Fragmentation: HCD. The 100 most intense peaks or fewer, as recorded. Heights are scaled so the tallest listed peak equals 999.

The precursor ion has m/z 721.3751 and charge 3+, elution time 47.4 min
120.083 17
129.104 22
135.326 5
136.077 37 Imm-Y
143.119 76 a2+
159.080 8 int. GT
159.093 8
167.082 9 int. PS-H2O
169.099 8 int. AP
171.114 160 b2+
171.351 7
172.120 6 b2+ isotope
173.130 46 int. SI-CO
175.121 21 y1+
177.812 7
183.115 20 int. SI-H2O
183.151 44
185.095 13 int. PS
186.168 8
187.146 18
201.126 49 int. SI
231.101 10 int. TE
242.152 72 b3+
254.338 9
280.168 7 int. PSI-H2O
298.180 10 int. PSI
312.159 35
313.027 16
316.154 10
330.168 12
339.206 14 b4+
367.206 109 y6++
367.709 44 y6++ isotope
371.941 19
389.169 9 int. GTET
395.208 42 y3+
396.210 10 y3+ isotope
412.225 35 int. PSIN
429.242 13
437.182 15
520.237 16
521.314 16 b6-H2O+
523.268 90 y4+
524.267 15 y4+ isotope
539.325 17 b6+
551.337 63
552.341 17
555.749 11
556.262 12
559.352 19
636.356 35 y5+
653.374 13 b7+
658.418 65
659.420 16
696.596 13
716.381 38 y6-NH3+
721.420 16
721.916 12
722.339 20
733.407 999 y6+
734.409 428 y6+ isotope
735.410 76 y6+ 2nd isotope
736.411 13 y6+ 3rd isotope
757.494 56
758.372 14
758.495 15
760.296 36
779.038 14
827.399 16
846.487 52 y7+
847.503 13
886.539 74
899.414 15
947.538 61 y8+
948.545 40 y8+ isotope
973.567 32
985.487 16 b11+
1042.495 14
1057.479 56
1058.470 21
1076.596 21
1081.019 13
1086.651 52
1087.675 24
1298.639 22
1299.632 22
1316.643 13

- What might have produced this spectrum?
  AVAPSINSGMGTETIPIQGYR
Reliability: very strong, 99%

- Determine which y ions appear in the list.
  y1, y3, y4, y5, y6, y7 and y8.

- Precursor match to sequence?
  The m/z calculates to 721.3685, so the error is +9.1 ppm.

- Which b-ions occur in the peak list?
  b2, b3, b4, b6, b7 and b11.

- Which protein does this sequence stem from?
  Cyclin-dependent kinase-like 2 (CDKL2, Q92772), residues 421 to 441.